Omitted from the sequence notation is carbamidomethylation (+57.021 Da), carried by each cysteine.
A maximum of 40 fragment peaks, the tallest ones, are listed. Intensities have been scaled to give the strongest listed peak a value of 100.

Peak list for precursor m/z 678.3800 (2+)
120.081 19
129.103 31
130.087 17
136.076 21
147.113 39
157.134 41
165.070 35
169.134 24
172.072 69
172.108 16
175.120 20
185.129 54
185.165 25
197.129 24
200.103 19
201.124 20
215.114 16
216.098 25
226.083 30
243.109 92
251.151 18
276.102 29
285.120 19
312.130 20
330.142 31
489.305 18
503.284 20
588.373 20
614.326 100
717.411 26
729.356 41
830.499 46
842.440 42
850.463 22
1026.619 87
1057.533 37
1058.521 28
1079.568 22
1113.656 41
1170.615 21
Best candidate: NGASPVLEVQLTK
Confidence: 99%
Formula: C59H102N16O20
Calculated mass: 1354.7456 Da
Mass error: -0.1 ppm
Backbone bonds with an ion: 8 of 12
Neutral mass: 1354.745 Da
Ions assigned: y1-H2O = 129.10, y1-NH3 = 130.09, y1 = 147.11, internal PV-CO = 169.13, b2 = 172.07, internal PV = 197.13, a3 = 215.11, internal GAS = 216.10, b3-NH3 = 226.08, b3 = 243.11, b4-H2O = 312.13, b4 = 330.14, y4 = 489.31, y5 = 588.37, y6 = 717.41, y7 = 830.50, y9 = 1026.62, y10 = 1113.66

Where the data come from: Taxon: Homo sapiens. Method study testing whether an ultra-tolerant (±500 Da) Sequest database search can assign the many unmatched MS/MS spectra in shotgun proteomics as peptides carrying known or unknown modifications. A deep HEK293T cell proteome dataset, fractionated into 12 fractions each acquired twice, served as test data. Experimental condition: strain: HEK293T; material: cells; method: Q Exactive, data-dependent MS/MS. Proteins were digested with trypsin. Spectra were acquired by HCD fragmentation.